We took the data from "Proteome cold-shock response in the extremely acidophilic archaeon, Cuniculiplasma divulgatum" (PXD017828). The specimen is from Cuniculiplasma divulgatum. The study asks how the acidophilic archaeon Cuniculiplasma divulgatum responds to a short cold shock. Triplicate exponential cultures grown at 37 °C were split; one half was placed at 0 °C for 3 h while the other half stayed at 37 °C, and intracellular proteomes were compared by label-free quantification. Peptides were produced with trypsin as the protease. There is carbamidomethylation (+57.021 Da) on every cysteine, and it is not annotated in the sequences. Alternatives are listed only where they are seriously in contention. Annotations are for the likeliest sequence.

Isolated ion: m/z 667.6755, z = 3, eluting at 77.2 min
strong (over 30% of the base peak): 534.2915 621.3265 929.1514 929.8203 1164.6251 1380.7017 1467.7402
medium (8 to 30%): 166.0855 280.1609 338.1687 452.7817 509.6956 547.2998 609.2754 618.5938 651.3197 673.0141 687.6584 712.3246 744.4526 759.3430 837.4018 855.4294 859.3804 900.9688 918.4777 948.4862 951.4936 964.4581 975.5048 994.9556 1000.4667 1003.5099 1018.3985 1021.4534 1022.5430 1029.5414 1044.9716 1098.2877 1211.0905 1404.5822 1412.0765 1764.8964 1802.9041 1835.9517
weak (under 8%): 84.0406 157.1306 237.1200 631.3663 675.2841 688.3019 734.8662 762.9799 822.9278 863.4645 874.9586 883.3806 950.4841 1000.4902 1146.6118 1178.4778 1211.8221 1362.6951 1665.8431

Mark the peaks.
{"166.0855": "y1 +F", "237.1200": "y2 +A", "338.1687": "y3 +T", "534.2915": "y5 +PV", "621.3265": "y6 +S", "837.4018": "y8 +SE", "951.4936": "y18++", "863.4645": "b8", "950.4841": "b9 +S", "1164.6251": "b11 +TI", "1380.7017": "b13 +SE", "1467.7402": "b14 +S", "1764.8964": "b17 +PVT", "1835.9517": "b18 +A", "918.4777": "b18++", "1146.6118": "b11-H2O", "1362.6951": "b13-H2O"}

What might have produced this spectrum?
VDLVDHIASTISESPVTAF - almost certain

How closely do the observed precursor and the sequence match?
theoretical_mz=667.6774; error=-2.8 ppm.

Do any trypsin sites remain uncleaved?
None were missed.

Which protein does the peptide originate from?
Large ribosomal subunit protein uL10 (rpl10, A0A1N5SI66), residues 9 to 27.